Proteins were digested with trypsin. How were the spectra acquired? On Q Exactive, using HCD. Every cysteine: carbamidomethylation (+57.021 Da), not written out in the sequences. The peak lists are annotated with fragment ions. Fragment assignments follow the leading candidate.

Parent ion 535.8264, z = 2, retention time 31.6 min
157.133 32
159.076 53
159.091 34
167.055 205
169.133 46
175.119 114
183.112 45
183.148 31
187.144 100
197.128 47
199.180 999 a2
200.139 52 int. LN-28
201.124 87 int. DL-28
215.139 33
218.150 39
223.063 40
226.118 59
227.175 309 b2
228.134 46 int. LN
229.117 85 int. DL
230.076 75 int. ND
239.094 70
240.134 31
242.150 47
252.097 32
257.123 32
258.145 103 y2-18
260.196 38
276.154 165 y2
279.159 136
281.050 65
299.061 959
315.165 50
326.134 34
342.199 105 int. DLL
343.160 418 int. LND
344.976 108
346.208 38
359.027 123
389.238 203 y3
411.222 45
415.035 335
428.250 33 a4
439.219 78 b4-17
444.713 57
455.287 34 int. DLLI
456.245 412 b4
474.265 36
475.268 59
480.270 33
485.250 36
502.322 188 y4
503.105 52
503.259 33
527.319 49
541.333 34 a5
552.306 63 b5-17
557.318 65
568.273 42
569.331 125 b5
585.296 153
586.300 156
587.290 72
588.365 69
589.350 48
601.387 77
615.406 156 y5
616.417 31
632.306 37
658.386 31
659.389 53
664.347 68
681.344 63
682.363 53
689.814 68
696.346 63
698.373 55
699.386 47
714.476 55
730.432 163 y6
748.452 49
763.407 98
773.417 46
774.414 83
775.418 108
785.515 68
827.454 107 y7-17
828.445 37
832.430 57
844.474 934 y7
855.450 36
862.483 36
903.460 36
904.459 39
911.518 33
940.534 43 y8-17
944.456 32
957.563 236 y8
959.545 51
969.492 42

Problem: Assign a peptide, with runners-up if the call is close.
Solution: {"LLNDLLIEK": "99%"}

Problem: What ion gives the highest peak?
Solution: The m/z 199.180 peak is a2, meaning the first 2 residues (LL), charge 1+, minus CO.